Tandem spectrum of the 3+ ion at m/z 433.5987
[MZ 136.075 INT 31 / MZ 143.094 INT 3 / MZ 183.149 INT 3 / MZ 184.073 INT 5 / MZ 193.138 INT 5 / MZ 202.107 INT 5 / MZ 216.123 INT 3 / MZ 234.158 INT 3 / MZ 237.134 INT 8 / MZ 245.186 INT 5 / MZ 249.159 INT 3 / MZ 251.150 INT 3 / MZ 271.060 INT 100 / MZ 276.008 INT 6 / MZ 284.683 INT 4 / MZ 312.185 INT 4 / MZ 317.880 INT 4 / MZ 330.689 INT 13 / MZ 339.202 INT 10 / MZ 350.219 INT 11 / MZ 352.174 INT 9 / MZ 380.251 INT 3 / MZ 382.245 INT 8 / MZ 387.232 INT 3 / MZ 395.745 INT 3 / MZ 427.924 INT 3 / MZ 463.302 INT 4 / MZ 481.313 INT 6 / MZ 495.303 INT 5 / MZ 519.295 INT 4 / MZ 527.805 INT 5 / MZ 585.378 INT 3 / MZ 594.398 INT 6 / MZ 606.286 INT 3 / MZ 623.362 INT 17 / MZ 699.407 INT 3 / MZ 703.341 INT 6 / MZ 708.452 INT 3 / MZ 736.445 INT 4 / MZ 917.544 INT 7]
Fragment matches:
136.075: imm(Y)
245.186: y2
350.219: int(LVH)
382.245: y3
427.924: precursor-17(3+)
463.302: y4-18
481.313: y4
519.295: b9-17(2+)
527.805: b9(2+)
594.398: y5
917.544: b8
Proposed peptides:
* KVKDAYLVHLI	90%
Explained intensity: 27%
Backbone bonds with an ion: 4 of 10
Protein match: Probable ATP-dependent RNA helicase DDX49 (DDX49, Q9Y6V7)
Protein positions: 229-239
Measured neutral mass: 1297.774 Da

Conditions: Species of origin: Homo sapiens. The study tests how the acetonitrile concentration used to elute MHC class I ligands from C18 cartridges changes which ligands are recovered, including modified peptides and allele-specific ligands. Immunoprecipitated MHC eluates from one cell line lysate were split and eluted with 5%, 20%, 35%, 50% acetonitrile or a sequential mix. The data also support a new MHC class I ligand prediction algorithm. Sample details: strain: LP-1; material: cell line MHC class I immunopeptides; extract: sequential acetonitrile elution (mix). Peptides analyzed as is, no protease digest. The spectra come from Q Exactive, and fragmentation was by HCD.